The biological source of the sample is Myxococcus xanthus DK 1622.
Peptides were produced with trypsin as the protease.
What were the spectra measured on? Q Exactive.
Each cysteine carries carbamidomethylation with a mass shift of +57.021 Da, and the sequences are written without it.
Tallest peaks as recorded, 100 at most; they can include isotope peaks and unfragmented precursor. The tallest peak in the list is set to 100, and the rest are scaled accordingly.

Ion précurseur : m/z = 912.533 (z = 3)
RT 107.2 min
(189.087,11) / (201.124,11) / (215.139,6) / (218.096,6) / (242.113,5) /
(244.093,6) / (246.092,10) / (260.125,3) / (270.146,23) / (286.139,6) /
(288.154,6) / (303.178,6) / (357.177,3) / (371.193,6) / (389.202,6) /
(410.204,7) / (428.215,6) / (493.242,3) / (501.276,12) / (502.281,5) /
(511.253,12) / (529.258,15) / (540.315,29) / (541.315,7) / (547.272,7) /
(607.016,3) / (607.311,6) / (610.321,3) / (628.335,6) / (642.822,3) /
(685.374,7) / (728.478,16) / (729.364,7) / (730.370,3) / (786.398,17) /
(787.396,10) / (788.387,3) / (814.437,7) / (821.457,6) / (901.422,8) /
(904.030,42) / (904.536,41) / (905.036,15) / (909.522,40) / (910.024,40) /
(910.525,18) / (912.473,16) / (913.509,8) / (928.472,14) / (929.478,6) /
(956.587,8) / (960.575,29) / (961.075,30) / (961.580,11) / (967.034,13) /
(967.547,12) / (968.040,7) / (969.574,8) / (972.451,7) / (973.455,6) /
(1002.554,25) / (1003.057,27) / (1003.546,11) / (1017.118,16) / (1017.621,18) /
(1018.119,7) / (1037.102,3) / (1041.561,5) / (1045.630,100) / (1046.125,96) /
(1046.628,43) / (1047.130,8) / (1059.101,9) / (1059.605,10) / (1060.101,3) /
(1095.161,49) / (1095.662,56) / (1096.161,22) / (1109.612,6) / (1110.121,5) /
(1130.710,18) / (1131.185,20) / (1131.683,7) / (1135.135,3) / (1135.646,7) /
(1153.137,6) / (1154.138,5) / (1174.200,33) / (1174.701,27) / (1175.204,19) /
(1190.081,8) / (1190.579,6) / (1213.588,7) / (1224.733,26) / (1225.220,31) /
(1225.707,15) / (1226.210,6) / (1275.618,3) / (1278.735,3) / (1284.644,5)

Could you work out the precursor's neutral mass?
In daltons, 2734.577, from (m/z − 1.00728) × 3.

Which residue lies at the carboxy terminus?
Arginine, R.

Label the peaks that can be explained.
303.178 is y3; 728.478 is y7; 956.587 is y9; 904.030 is y17^2; 960.575 is y18^2; 1017.118 is y19^2; 1045.630 is y20^2; 1095.161 is y21^2; 1174.200 is y23^2; 1224.733 is y24^2; 189.087 is b2; 288.154 is b3; 389.202 is b4; 547.272 is b6; 1037.102 is y20-NH3^2; 270.146 is b3-H2O; 371.193 is b4-H2O; 529.258 is b6-H2O; 628.335 is b7-H2O; 201.124 is internal-VT; 242.113 is internal-TSA-H2O; 260.125 is internal-TSA; 286.139 is internal-GLD; 904.536 is y17^2+i; 905.036 is y17^2+2i; 961.075 is y18^2+i; 961.580 is y18^2+2i; 1017.621 is y19^2+i; 1018.119 is y19^2+2i; 1046.125 is y20^2+i; 1046.628 is y20^2+2i; 1047.130 is y20^2+3i; 1095.662 is y21^2+i; 1096.161 is y21^2+2i; 1174.701 is y23^2+i; 1175.204 is y23^2+2i

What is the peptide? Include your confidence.
TSVTSAVGLLPARLQGLDIDALLKGAR
Reliability: confident

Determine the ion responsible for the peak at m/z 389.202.
Ion b4 is the peak at m/z 389.202: the first 4 residues (TSVT), charge 1+.

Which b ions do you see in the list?
b2, b3, b4 and b6.

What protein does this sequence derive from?
Glucose-6-phosphate isomerase (pgi, Q1CX51), residues 239 to 265.